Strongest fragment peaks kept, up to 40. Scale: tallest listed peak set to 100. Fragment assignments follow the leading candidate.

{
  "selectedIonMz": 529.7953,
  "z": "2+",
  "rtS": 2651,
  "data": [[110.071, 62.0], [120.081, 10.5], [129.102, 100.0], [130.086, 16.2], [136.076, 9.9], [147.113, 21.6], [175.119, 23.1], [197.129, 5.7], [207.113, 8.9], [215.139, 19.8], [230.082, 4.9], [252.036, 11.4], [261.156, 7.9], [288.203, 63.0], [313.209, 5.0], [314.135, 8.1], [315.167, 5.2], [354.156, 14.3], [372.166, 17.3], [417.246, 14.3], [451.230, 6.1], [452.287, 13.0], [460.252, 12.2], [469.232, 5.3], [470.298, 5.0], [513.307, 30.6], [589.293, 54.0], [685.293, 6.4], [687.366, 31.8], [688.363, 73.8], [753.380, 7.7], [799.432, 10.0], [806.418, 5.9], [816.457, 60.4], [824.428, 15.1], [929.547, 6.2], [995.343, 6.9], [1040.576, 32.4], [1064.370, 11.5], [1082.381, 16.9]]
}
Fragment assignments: 175.119 y1; 215.139 a2; 288.203 y2; 452.287 b4-H2O; 460.252 y4; 470.298 b4; 589.293 y5; 688.363 y6; 753.380 b7-H2O; 799.432 y7-NH3; 816.457 y7; 929.547 y8
Shortlist:
* EIKVEGDLR: 99%
Modified residues: none
Molecular formula: C45H79N13O16
Error: -0.7 ppm
Backbone bonds with an ion: 7 of 8
Residues the ladder does not order: G6-D7

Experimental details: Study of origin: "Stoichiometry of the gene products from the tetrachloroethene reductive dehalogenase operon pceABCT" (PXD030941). Proteins were digested with trypsin. Acquired on Orbitrap Exploris 480.